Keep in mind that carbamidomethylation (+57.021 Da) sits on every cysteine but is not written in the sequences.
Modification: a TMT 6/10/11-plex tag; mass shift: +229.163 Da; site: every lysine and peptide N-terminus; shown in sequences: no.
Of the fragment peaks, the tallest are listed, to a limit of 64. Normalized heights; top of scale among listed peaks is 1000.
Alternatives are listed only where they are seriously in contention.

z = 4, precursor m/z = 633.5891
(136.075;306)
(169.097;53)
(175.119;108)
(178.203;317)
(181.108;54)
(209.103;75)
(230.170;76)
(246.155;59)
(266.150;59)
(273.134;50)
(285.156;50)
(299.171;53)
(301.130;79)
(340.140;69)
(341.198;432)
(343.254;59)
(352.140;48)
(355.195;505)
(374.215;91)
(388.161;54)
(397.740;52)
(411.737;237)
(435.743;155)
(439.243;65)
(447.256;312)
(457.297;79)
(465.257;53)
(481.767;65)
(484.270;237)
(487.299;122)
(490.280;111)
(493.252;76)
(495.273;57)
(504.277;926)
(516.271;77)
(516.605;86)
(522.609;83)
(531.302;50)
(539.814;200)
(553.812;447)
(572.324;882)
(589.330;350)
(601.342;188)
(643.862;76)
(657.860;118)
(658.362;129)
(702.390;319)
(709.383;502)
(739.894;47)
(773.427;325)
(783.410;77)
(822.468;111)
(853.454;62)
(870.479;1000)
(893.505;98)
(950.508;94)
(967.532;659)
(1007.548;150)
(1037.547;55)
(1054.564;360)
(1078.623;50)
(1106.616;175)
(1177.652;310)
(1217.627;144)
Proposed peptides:
#1 LNDHLANVAHYSPPATNLQAR (confident, 99%)
Modifications: only the fixed ones
Precursor mass error: +1.2 ppm
Matched intensity: 84%
Cleavages seen: 20 of 20
Protein: 2-oxoadipate dehydrogenase complex component E1 (Dhtkd1, A2ATU0)
Species: Mus musculus
Order not shown by the fragments: none
Fragment ions:
ion	m/z
imm(Y)	136.075
int PA	169.097
y1	175.119
int AH-28	181.108
int AH	209.103
cleaved tag	230.170
y2	246.155
int PPA	266.150
int HY-28	273.134
int ANV	285.156
int LAN	299.171
int HY	301.130
b1	343.254
b4^2	355.195
y3	374.215
int HYS	388.161
b5^2	411.737
y8^2	435.743
b6^2	447.256
b2	457.297
y9^2	484.270
y4	487.299
b7-18^2	495.273
b7^2	504.277
b8^2	553.812
b3	572.324
b9^2	589.330
y5	601.342
b10^2	657.860
b10^2 isotope	658.362
y6	702.390
b4	709.383
y7	773.427
b5	822.468
y8-17	853.454
y8	870.479
b6	893.505
y9-17	950.508
y9	967.532
b7	1007.548
y10-17	1037.547
y10	1054.564
a8	1078.623
b8	1106.616
b9	1177.652
y11	1217.627

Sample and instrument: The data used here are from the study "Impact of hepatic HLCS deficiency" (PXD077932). Sample from Mus musculus. The sample: run type: fraction series; material: liver; genotype: Hlcs floxed; time: 24 h fasted; tmt mix: eGFP-injected control and iCre-injected Hlcs liver knockout; fraction: 5. The digestion used trypsin. Mass spectrometer Orbitrap Fusion Lumos, fragmentation HCD.